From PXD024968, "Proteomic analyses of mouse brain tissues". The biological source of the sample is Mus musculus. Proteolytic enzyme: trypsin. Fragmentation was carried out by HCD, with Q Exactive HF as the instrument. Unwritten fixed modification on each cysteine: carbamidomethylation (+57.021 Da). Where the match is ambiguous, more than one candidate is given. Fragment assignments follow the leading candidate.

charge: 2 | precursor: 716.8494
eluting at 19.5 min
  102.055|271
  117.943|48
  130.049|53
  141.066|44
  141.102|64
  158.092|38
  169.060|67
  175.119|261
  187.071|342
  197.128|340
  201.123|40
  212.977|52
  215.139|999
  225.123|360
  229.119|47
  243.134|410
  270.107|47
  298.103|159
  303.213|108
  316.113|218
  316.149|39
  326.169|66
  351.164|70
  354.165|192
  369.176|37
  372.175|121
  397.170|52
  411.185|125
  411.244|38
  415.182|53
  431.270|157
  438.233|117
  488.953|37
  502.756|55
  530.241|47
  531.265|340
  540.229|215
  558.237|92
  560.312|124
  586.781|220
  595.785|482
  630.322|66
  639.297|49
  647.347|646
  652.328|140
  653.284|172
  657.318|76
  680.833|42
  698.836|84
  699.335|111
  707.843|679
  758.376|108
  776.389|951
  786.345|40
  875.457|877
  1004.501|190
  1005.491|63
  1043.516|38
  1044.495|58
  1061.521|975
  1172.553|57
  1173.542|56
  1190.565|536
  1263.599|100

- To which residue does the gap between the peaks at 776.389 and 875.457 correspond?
  The gap equals 99.068 and corresponds to valine (V), which has a residue mass of 99.068.

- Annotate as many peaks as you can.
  [(175.12, "y1"), (303.21, "y2"), (431.27, "y3"), (560.31, "y4"), (647.35, "y5"), (776.39, "y6"), (875.46, "y7"), (438.23, "y7 2+"), (1004.50, "y8"), (502.76, "y8 2+"), (1061.52, "y9"), (531.27, "y9 2+"), (1190.57, "y10"), (595.79, "y10 2+"), (652.33, "y11 2+"), (243.13, "b2"), (372.18, "b3"), (558.24, "b5"), (786.35, "b7"), (158.09, "y1-NH3"), (630.32, "y5-NH3"), (758.38, "y6-H2O"), (1043.52, "y9-H2O"), (1044.50, "y9-NH3"), (1172.55, "y10-H2O"), (1173.54, "y10-NH3"), (586.78, "y10-H2O 2+"), (225.12, "b2-H2O"), (354.17, "b3-H2O"), (411.19, "b4-H2O"), (540.23, "b5-H2O"), (639.30, "b6-H2O"), (102.06, "a1"), (215.14, "a2"), (530.24, "a5"), (707.84, "prec-H2O 2+"), (169.06, "internal EG-H2O"), (187.07, "internal EG"), (201.12, "internal EV-CO"), (229.12, "internal EV"), (298.10, "internal EGE-H2O"), (316.11, "internal EGE"), (316.15, "internal VES"), (415.18, "internal EGEV")]

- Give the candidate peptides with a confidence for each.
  {"ELEGEVESEQKR": "99%"}

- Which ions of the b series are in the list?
  b2, b3, b5 and b7.

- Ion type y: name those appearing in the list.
  y1, y2, y3, y4, y5, y6, y7, y8, y9, y10 and y11.

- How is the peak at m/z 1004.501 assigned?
  The ion y8 gives the peak at m/z 1004.501; it corresponds to the last 8 residues (EVESEQKR), charge 1+.

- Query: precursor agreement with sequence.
  A theoretical m/z of 716.8494 puts the error at +0.1 ppm.